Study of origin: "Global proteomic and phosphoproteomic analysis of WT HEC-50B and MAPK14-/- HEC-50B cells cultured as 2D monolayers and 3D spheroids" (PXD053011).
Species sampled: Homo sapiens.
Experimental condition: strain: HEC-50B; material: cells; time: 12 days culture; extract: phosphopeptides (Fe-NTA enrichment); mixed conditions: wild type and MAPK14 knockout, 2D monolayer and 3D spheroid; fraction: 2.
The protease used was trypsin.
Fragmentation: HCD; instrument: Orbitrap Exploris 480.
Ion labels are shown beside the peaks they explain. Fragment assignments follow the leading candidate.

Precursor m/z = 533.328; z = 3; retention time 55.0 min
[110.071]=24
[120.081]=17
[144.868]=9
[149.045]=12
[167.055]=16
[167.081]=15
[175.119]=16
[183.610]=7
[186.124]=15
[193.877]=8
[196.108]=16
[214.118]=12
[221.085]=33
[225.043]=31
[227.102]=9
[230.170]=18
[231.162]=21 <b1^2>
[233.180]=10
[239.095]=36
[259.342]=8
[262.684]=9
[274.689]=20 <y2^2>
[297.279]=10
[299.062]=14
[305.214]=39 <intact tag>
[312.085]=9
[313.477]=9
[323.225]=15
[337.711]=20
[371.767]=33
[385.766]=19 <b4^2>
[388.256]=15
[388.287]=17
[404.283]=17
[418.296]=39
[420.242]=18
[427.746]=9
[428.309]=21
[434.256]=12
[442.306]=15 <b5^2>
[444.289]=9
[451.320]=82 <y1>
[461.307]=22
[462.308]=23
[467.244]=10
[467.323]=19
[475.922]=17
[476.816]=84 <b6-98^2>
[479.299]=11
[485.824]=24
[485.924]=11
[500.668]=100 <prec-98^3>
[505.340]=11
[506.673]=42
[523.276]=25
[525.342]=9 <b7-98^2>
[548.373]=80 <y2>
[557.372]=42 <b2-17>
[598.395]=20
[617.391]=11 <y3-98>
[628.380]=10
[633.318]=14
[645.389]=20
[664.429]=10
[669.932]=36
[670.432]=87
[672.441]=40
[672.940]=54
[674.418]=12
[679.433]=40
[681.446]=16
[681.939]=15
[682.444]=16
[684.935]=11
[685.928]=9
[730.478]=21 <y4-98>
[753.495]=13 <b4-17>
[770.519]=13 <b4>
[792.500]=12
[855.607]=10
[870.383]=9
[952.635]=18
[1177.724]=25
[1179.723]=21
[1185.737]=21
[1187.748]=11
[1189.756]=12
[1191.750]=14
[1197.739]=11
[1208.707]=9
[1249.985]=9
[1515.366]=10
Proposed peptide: [TMTpro]-RIPVLS[Phospho]PK[TMTpro]
Estimated probability: 99%
Alternatives: -
Matched intensity: 29%
Source protein: Zinc finger CCCH domain-containing protein 14 (ZC3H14, Q6PJT7)